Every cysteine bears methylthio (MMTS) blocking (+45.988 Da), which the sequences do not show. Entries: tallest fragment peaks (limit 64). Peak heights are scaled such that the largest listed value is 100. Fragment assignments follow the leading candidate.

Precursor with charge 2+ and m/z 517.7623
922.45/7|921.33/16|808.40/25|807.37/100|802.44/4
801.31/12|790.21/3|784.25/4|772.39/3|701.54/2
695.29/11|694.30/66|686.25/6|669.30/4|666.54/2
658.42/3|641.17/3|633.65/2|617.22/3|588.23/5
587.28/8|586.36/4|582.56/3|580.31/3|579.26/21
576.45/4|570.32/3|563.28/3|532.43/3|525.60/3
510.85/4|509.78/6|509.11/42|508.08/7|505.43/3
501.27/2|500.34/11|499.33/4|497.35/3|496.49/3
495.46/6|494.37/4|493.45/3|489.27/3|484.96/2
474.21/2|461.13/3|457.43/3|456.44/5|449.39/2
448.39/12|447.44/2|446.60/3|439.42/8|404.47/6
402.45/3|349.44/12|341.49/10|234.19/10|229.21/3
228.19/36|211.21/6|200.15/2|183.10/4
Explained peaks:
| m/z | ion |
|---|---|
| 234.19 | y2 +SK |
| 349.44 | y3 +D |
| 448.39 | y4 +V |
| 579.26 | y5 +M |
| 694.30 | y6 +D |
| 807.37 | y7 +I |
| 921.33 | y8 +N |
| 228.19 | b2 +IN |
| 341.49 | b3 +I |
| 456.44 | b4 +D |
| 587.28 | b5 +M |
| 686.25 | b6 +V |
| 801.31 | b7 +D |
| 211.21 | b2-NH3 |
| 570.32 | b5-NH3 |
| 669.30 | b6-NH3 |
| 200.15 | a2 |
| 509.11 | precursor-H2O 2+ |
| 449.39 | y4 iso1 |
| 580.31 | y5 iso1 |
| 695.29 | y6 iso1 |
| 802.44 | b7 iso1 |
| 808.40 | y7 iso1 |
| 922.45 | y8 iso1 |
Rank 1: INIDMVDSK (very strong, 99%)
Mods: none; Molecular formula: C43H75N11O16S; Calculated monoisotopic mass: 1033.5114 Da; Error: -1.3 ppm; Share of listed intensity explained: 74%; Backbone bonds with an ion: 7 of 8; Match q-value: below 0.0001; Source protein: V-type proton ATPase subunit C (BEMITA_LOCUS1460, A0A9P0EZF0); Protein positions: 375-383; Species: Bemisia tabaci; Precursor neutral mass: 1033.510 Da; Residues the ladder does not order: S8-K9

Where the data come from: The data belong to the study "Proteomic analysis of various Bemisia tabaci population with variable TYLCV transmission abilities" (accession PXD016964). The sample was taken from Bemisia tabaci. Recorded for this sample: material: whole adult insects; medium: cotton seedlings. Digestion enzyme: trypsin. MS/MS acquired on LTQ Orbitrap Velos. Expect fragment mass errors of up to 0.5 m/z.